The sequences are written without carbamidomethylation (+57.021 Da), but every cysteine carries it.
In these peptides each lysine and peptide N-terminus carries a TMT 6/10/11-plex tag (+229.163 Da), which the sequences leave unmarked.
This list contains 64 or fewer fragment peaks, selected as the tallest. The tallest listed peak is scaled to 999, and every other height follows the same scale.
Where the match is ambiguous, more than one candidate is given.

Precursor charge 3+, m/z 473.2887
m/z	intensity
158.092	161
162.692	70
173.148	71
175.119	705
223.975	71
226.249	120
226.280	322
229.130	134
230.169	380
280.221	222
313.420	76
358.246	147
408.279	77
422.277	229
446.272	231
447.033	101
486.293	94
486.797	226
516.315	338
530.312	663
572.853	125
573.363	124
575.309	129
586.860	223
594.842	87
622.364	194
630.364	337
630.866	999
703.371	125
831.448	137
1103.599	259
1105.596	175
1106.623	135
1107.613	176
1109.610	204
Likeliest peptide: KQQESLAR
Estimated confidence: 99%
Modifications: only the fixed ones | Formula: C55[13C]8H110N16[15N]2O18 | Calculated mass: 1416.8455 Da | Precursor mass error: -0.8 ppm | Intensity explained: 45% | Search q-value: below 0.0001 | Organism: Homo sapiens | Neutral mass: 1416.844 Da
Labelled peaks: y1 175.119, y4 446.272, y5 575.309, y6 703.371, b2++ 358.246, b3++ 422.277, b4++ 486.797, b5++ 530.312, b6++ 586.860, b7++ 622.364, y1-NH3 158.092, y2-NH3 229.130, tag ion 230.169

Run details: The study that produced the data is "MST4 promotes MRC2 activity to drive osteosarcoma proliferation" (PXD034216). The sample analysed here came from Homo sapiens. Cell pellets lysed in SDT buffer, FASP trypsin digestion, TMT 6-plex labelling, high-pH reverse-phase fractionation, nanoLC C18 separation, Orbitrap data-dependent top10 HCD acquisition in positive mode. The sample: strain: SaOS-2; material: osteosarcoma cells; tmt mix: MST4 overexpression and empty vector control, three replicates each. Proteins were cut into peptides with trypsin. MS instrument: Orbitrap Fusion | fragmentation: HCD.